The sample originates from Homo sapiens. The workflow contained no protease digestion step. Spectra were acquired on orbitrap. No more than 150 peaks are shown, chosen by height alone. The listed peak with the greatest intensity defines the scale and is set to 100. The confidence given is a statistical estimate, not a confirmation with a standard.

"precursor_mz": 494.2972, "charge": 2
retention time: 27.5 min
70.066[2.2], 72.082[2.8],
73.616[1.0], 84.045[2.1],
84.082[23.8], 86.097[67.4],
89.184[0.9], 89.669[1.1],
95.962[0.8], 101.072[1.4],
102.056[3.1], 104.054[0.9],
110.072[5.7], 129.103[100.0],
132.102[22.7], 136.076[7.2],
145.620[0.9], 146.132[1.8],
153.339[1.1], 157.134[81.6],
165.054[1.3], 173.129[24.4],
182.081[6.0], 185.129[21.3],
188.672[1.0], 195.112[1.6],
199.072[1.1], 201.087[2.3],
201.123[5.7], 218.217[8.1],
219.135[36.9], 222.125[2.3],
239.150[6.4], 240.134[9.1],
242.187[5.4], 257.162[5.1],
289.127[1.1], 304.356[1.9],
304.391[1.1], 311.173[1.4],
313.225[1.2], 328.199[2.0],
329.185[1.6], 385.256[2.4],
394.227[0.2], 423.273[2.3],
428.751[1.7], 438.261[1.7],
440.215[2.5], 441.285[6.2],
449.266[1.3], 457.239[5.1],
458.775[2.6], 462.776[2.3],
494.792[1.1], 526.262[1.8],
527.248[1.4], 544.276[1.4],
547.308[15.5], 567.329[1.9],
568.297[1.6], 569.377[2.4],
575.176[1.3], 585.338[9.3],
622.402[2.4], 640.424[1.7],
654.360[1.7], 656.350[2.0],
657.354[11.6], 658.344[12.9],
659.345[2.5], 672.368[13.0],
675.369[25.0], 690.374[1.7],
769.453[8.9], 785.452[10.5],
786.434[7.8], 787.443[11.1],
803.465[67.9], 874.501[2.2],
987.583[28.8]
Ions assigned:
* 132.102 = y1
* 219.135 = y2
* 547.308 = y5
* 675.369 = y6
* 803.465 = y7
* 458.775 = y8^2
* 185.129 = b2
* 313.225 = b3
* 441.285 = b4
* 569.377 = b5
* 640.424 = b6
* 769.453 = b7
* 428.751 = b8^2
* 201.123 = y2-H2O
* 657.354 = y6-H2O
* 658.344 = y6-NH3
* 329.185 = y6-H2O^2
* 785.452 = y7-H2O
* 786.434 = y7-NH3
* 423.273 = b4-H2O
* 622.402 = b6-H2O
* 157.134 = a2
* 987.583 = precursor
* 201.087 = int AE
* 242.187 = int LK
* 257.162 = int KQ
* 328.199 = int QKA
* 385.256 = int KQK
* 457.239 = int QKAE
* 84.045 = E-H2O immonium
* 84.082 = K-NH3 immonium
* 86.097 = L/I immonium
* 101.072 = Q immonium
* 102.056 = E immonium
* 659.345 = y6-NH3 13C
Best match: ALKQKAESL (secure)
Molecular formula: C43H78N12O14; Calculated monoisotopic mass: 986.5760 Da; Explained intensity: 66%; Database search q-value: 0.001; Species: Homo sapiens